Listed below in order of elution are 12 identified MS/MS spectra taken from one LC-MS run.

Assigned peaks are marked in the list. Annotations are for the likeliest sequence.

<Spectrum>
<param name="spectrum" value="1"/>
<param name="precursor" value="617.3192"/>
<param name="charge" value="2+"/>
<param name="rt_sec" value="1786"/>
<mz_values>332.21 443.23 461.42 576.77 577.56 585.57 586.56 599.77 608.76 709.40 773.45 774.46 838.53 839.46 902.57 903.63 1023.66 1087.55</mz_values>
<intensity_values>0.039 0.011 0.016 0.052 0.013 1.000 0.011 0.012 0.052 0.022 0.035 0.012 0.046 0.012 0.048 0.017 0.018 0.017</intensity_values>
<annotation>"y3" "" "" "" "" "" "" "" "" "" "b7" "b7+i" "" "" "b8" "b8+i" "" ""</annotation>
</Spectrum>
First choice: AGM[Oxidation]RELVEGQK
Match probability: 0.90
Precursor mass error: +4.5 ppm
Share of listed intensity explained: 11%

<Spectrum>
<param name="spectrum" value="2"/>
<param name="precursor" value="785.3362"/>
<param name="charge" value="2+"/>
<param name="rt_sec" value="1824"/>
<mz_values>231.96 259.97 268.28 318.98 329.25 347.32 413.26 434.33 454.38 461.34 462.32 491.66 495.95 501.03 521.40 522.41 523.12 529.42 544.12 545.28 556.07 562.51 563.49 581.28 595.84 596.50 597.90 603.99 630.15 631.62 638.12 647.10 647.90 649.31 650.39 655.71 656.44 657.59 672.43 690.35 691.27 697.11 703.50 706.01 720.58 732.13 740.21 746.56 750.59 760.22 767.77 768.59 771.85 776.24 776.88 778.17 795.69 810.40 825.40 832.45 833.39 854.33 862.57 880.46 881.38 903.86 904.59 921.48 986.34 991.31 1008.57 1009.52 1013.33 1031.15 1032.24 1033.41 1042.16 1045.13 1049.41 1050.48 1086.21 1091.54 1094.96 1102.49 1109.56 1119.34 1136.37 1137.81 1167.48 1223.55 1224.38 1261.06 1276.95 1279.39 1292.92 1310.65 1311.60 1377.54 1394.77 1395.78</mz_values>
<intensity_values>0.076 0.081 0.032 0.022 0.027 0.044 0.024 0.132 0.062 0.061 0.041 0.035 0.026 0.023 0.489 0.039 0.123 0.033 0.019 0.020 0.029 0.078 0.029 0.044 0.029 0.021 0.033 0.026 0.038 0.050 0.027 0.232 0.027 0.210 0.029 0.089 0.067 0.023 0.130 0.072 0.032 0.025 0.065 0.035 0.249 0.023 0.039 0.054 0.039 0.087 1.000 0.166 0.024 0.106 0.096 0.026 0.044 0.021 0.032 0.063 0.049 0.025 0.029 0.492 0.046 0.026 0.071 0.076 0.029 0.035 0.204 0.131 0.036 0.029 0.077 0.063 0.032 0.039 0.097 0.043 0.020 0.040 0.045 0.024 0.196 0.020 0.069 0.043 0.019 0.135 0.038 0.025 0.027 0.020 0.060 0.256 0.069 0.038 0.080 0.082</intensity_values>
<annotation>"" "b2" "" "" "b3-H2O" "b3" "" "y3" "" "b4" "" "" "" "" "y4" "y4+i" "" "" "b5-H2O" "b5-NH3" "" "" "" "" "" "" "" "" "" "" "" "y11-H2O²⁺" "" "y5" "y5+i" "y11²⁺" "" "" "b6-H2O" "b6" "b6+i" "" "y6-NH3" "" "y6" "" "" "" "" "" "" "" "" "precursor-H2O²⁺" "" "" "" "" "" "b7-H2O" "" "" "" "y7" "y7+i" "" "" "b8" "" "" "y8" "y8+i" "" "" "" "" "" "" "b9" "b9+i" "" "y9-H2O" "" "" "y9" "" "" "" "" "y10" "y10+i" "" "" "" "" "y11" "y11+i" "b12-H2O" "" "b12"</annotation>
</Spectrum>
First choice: C[Carbamidomethyl]VSNTQC[Carbamidomethyl]AQSC[Carbamidomethyl]VR
Match probability: 0.99
Precursor mass error: +5.4 ppm
Share of listed intensity explained: 53%
Organism: Phaseolus vulgaris

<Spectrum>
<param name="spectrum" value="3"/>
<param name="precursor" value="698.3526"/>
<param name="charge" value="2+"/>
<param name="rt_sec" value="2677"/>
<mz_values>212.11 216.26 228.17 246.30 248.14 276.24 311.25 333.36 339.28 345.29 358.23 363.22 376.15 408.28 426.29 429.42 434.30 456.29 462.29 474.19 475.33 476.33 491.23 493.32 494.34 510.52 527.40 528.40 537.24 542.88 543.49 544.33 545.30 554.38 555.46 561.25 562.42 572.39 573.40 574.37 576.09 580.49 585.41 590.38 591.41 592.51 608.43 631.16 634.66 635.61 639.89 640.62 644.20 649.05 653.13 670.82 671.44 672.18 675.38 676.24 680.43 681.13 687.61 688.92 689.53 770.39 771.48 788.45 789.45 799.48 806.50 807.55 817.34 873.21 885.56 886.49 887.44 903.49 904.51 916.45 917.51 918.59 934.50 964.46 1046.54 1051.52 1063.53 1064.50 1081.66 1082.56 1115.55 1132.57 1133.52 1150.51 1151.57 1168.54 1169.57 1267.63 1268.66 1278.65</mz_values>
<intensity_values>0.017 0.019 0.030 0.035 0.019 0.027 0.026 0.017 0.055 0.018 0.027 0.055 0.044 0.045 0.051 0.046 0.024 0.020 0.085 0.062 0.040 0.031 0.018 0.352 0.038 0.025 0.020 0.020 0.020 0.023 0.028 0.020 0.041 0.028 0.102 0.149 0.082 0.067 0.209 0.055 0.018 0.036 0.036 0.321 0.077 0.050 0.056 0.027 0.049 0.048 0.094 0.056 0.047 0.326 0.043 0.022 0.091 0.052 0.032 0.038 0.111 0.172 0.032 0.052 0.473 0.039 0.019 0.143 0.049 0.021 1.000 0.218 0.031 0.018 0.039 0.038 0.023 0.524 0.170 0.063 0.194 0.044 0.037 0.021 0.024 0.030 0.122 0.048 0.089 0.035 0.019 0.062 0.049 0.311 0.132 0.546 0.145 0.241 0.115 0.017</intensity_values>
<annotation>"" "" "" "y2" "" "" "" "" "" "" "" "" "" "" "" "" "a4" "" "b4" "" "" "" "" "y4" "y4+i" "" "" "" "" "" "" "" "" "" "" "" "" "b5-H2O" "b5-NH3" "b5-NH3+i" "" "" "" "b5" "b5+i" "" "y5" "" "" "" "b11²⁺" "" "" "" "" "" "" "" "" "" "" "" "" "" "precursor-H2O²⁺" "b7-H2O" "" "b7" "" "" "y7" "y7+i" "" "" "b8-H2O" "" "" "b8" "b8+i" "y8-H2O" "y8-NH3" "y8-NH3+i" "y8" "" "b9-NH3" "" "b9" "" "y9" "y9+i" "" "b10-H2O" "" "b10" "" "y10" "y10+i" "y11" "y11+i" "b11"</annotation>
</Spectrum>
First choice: KVSFQPTDC[Carbamidomethyl]SKV
Match probability: 0.99
Precursor mass error: +3.0 ppm
Share of listed intensity explained: 66%

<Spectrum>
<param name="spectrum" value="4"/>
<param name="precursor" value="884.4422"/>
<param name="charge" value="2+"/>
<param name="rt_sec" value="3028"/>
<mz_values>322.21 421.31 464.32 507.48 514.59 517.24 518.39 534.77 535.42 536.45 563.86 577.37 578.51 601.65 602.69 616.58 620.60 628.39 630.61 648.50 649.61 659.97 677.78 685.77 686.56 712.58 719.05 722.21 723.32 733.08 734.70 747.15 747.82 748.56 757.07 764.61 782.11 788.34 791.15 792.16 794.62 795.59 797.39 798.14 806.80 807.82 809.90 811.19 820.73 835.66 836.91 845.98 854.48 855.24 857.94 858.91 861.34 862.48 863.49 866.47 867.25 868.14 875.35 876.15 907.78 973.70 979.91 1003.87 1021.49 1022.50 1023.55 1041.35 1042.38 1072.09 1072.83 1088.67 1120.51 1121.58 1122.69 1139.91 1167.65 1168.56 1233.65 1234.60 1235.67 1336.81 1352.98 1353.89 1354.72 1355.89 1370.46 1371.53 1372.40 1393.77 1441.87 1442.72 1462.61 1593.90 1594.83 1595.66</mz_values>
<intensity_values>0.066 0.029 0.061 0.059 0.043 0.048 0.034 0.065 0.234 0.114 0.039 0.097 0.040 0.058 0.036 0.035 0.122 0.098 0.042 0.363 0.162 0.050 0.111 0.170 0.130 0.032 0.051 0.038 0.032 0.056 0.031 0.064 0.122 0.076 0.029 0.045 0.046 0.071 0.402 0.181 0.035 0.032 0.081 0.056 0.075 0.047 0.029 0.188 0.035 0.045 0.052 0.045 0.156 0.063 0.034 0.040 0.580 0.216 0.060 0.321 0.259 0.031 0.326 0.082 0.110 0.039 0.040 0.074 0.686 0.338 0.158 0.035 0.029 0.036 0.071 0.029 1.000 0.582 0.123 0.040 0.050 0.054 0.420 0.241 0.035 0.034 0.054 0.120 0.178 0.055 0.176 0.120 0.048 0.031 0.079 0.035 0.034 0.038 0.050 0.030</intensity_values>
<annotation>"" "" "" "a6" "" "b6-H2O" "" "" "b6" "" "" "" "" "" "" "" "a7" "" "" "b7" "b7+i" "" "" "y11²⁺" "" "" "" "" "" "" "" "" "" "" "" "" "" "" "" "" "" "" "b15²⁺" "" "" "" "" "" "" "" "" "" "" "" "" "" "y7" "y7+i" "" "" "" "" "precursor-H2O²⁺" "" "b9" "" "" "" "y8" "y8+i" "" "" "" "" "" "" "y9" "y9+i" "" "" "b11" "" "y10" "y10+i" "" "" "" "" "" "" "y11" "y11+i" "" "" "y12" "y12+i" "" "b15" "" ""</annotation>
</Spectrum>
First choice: LAAAAHIVC[Carbamidomethyl]PYSHAMR
Match probability: 0.99
Precursor mass error: -0.6 ppm
Share of listed intensity explained: 53%

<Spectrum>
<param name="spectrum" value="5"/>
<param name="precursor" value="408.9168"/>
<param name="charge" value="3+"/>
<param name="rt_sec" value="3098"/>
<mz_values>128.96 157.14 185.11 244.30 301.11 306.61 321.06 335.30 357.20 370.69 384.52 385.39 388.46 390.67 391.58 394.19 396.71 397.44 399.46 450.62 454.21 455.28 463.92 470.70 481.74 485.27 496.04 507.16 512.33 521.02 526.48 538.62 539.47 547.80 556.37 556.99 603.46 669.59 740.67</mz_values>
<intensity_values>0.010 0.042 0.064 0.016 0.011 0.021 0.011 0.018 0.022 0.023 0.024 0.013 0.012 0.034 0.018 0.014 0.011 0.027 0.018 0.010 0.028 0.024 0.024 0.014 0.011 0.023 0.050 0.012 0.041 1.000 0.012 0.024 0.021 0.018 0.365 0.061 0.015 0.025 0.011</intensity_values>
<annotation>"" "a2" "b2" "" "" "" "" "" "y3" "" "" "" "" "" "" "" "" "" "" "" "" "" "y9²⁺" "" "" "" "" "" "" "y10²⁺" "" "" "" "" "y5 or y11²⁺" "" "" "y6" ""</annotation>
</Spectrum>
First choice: LANDAALAKLPK
Match probability: 0.99
Precursor mass error: +3.9 ppm
Share of listed intensity explained: 70%
Organism: Rhizobium leguminosarum

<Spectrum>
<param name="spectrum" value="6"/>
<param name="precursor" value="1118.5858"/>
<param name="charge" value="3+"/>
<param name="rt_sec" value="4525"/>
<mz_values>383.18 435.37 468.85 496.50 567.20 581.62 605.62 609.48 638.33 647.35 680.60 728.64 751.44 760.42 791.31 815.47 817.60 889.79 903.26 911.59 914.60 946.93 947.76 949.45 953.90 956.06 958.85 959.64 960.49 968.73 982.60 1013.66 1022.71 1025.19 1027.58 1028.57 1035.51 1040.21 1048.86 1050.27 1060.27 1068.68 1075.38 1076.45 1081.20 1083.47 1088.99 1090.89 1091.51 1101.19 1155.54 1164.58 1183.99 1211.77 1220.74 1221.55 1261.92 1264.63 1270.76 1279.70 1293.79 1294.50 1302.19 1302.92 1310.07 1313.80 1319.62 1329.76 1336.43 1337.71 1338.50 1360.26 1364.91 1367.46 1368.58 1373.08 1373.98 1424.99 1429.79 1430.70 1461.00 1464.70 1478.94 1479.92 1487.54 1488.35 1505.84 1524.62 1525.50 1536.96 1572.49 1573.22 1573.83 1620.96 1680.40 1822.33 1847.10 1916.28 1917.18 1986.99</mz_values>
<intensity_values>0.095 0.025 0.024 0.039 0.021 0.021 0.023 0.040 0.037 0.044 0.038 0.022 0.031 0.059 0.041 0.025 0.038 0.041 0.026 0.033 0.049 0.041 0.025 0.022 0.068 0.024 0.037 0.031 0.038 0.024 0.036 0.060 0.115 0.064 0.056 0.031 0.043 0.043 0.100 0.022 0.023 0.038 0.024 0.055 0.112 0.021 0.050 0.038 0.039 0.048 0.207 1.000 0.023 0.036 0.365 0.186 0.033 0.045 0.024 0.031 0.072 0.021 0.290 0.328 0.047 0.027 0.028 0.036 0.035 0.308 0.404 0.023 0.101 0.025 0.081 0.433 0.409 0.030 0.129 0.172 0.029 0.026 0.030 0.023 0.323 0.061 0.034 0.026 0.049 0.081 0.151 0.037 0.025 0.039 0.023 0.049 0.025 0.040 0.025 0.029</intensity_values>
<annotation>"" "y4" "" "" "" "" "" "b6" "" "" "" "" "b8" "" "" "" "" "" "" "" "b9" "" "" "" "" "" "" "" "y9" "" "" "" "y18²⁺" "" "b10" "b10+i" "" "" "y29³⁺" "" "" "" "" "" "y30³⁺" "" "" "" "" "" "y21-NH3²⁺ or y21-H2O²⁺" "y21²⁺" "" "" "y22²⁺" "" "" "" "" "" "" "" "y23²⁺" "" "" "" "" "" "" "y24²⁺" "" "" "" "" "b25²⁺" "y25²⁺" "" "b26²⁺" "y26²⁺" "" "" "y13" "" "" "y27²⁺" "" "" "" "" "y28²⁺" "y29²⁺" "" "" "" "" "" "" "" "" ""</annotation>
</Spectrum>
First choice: LPAVDIAAYIPGEKHGTREVFEQNVLAAGC[Carbamidomethyl]K
Match probability: 0.99
Precursor mass error: +3.5 ppm
Share of listed intensity explained: 49%
Organism: Rhizobium leguminosarum

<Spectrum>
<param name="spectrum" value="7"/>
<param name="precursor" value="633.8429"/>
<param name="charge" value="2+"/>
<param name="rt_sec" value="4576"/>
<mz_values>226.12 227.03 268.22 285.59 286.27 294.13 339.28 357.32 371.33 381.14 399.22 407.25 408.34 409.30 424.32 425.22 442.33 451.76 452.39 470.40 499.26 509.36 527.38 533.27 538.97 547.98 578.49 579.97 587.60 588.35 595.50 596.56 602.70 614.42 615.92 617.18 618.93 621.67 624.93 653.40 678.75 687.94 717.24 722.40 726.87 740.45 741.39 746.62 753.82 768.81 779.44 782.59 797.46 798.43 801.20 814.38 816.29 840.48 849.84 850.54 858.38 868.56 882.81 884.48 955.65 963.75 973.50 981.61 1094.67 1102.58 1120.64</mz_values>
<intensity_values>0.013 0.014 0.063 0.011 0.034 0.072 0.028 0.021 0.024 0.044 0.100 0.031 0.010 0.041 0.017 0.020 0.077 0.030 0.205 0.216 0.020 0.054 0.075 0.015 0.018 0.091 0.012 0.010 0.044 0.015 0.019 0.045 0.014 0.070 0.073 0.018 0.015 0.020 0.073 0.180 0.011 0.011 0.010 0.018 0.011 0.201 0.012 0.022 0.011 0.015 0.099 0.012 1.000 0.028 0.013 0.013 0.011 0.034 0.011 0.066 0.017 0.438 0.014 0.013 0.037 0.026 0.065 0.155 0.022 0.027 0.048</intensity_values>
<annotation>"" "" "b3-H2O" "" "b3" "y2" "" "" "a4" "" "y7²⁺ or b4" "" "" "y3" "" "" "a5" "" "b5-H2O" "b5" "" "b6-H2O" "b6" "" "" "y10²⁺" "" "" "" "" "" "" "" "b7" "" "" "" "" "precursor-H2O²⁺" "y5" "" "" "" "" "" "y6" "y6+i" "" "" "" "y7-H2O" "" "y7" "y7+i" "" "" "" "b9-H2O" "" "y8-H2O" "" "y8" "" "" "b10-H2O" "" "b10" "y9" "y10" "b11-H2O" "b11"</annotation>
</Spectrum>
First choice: ATILAGSPFDFK
Match probability: 0.99
Precursor mass error: +4.5 ppm
Share of listed intensity explained: 82%
Organism: Rhizobium leguminosarum

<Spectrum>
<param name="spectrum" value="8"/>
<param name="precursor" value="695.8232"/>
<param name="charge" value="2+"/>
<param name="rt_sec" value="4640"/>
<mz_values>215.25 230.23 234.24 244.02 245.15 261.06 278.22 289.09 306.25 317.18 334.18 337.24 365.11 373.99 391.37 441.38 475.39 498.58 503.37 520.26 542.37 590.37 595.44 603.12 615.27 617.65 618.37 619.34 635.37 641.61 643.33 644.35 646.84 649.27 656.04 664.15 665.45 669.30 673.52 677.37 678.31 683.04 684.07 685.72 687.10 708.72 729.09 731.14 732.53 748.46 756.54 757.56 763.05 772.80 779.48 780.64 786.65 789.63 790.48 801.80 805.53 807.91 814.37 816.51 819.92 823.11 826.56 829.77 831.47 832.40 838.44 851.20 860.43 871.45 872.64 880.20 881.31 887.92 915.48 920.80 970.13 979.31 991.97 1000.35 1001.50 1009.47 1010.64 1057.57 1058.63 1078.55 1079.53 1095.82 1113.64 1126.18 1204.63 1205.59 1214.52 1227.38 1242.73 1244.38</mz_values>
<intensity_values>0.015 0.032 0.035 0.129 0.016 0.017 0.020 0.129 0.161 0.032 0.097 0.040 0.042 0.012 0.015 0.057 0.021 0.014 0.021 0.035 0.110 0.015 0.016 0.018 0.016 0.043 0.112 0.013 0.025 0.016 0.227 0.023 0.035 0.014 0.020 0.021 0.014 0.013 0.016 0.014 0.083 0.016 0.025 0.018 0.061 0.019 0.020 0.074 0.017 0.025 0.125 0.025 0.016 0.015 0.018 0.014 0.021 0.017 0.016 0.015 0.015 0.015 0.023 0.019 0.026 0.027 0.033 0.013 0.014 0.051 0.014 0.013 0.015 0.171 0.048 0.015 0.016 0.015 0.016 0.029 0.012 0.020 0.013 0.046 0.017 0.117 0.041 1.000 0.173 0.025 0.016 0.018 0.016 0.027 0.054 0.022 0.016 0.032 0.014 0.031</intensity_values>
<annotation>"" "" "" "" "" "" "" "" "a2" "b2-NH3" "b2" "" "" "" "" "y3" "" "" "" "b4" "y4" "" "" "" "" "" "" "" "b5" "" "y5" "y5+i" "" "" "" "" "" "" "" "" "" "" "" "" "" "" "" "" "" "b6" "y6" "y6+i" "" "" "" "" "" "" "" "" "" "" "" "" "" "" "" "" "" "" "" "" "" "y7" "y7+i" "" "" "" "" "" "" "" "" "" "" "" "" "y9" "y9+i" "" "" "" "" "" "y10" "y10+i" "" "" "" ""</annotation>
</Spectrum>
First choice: WFGEDITTYMK
Match probability: 0.99
Precursor mass error: +3.1 ppm
Share of listed intensity explained: 52%
Organism: Rhizobium leguminosarum

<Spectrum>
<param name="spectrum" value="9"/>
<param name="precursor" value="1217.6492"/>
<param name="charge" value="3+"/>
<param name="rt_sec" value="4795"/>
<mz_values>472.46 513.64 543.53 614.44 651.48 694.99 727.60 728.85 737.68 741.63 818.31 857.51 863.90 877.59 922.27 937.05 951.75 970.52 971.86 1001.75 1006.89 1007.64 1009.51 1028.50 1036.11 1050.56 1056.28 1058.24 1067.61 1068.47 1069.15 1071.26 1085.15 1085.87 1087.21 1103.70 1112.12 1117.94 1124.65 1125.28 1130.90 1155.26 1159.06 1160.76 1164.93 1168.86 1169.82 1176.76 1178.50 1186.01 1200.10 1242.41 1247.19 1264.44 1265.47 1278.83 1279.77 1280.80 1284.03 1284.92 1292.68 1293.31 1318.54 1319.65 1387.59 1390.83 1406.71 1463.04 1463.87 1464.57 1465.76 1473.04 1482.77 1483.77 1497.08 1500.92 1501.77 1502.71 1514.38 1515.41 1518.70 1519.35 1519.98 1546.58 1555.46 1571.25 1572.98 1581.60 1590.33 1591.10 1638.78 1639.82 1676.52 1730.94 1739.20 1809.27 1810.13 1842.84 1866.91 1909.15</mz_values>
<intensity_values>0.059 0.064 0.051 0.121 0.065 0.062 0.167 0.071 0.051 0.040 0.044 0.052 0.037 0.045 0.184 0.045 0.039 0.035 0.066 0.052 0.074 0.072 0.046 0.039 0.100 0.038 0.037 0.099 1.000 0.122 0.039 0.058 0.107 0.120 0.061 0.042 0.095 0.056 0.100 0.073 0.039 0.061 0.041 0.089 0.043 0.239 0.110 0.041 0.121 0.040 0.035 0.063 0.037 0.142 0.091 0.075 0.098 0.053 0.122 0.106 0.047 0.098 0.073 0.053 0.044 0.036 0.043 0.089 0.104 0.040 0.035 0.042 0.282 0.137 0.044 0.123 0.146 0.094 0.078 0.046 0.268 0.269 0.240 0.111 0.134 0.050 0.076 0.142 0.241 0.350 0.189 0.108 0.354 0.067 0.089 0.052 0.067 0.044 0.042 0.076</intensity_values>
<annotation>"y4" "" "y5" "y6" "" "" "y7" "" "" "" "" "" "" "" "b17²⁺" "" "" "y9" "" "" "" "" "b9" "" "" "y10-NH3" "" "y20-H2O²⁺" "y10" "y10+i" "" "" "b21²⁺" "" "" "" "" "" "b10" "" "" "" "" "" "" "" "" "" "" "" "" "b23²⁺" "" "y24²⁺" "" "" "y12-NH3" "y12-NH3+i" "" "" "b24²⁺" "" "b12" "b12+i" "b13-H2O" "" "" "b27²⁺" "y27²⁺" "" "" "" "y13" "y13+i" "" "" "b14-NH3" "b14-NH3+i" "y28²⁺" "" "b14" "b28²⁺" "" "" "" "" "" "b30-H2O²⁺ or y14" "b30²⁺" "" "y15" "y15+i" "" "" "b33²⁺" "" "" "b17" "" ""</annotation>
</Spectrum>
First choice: TAQPIITFHDGHSIPQVGLGVWQTPQDIAAPTVR
Match probability: 0.99
Precursor mass error: +6.9 ppm
Share of listed intensity explained: 50%

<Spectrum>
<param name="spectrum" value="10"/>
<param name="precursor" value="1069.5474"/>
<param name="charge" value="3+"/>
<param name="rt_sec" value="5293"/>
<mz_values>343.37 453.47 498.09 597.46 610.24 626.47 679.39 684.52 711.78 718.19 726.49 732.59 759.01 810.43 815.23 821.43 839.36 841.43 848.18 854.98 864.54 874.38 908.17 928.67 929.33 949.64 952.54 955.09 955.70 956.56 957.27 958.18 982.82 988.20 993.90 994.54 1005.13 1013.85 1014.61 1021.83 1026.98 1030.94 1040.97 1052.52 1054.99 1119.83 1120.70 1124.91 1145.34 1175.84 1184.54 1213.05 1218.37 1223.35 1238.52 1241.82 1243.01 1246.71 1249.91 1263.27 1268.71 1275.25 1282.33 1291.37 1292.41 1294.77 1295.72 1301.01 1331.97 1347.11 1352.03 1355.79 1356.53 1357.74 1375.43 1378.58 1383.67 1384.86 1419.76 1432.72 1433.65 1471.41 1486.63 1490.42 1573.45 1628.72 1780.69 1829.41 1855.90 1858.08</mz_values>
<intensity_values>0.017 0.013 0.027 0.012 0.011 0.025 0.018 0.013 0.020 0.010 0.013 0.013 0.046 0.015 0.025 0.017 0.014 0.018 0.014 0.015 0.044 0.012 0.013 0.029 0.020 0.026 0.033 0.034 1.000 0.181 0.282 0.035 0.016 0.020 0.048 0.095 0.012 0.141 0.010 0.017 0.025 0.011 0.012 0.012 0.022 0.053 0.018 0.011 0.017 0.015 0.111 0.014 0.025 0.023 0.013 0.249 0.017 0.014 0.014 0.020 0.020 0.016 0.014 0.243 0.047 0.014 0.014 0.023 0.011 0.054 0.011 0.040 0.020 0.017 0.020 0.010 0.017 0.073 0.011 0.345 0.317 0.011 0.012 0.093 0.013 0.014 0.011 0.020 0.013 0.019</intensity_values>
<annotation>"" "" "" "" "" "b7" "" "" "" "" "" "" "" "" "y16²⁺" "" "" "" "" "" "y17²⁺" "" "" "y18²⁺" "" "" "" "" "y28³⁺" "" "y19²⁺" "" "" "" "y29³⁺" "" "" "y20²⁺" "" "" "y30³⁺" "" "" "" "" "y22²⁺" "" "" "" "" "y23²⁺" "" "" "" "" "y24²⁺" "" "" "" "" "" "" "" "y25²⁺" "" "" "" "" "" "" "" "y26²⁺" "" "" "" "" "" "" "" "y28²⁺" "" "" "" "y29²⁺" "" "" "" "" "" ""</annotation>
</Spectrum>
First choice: AGVDPGEVDEVILGQVLSAGEGQNPARQAAMK
Match probability: 0.90
Precursor mass error: +5.2 ppm
Share of listed intensity explained: 59%
Organism: Rhizobium leguminosarum

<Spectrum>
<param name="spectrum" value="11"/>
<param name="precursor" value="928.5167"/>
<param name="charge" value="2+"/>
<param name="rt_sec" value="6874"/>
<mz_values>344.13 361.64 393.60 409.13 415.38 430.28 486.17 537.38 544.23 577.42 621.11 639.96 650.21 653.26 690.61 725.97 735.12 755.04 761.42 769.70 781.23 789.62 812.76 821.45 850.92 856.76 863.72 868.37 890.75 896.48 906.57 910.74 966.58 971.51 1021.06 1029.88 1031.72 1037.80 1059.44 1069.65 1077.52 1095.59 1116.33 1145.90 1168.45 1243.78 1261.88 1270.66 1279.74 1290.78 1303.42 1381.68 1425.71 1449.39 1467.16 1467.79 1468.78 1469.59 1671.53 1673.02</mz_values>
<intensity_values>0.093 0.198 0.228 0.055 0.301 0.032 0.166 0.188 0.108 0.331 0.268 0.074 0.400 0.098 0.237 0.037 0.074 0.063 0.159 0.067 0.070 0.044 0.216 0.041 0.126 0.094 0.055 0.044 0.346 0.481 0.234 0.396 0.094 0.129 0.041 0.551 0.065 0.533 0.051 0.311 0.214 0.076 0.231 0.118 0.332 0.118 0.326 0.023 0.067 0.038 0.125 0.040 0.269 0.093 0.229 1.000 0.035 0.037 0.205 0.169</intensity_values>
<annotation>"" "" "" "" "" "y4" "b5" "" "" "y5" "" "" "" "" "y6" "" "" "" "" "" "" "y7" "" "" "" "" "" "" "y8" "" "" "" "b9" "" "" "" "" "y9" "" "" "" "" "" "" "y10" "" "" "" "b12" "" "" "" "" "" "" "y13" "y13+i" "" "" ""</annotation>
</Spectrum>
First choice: ALGFPTTMFTVLFALAR
Match probability: 0.99
Precursor mass error: +6.6 ppm
Share of listed intensity explained: 30%
Organism: Rhizobium leguminosarum

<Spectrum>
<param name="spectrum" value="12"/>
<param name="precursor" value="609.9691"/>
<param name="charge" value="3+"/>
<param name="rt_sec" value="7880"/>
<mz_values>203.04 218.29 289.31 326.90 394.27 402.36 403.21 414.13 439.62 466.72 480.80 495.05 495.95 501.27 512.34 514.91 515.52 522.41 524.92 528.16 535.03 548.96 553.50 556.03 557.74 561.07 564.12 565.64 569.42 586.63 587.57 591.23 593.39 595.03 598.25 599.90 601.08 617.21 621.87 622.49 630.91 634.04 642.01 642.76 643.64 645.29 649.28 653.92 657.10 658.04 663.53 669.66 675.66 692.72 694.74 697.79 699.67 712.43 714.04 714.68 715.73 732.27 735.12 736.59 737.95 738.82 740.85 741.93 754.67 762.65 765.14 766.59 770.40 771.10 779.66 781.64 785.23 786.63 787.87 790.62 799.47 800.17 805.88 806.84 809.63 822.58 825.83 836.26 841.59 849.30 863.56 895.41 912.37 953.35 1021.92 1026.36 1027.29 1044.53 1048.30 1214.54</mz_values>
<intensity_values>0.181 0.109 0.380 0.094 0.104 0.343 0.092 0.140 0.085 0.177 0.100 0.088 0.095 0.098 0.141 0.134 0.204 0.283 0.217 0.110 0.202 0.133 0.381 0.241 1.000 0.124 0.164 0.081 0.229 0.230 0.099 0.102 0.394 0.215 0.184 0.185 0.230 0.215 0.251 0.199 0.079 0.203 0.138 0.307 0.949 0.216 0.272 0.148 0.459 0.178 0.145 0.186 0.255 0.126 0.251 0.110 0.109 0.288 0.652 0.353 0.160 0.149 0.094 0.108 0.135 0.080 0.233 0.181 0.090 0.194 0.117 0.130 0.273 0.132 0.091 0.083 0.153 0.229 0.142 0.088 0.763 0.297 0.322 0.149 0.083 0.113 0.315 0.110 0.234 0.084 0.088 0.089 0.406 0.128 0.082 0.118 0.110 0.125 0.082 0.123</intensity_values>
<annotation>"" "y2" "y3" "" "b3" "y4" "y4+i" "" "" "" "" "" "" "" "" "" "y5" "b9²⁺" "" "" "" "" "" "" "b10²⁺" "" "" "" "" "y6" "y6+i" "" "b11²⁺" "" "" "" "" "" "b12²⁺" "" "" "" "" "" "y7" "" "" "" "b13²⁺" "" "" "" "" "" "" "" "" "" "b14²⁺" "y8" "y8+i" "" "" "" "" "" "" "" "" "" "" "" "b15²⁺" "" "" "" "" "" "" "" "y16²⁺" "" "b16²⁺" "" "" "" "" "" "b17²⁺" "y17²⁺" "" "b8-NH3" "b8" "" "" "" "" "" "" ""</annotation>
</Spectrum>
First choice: MVYASNDMMAAGALLAAK
Match probability: 0.99
Precursor mass error: +6.9 ppm
Share of listed intensity explained: 41%

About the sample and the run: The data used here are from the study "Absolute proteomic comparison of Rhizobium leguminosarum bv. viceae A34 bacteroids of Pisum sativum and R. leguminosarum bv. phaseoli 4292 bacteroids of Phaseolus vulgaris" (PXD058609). Bacteroid proteomes of near isogenic Rhizobium leguminosarum strains were compared between pea nodules (bv. viciae A34) and common bean nodules (bv. phaseoli 4292). Absolute protein abundance was measured with a Hi3 spike-in standard, using three biological replicates each run three times. Protease: trypsin. Instrument: LTQ Orbitrap, CID. Fragments were measured at unit resolution, so match them within 0.5 m/z.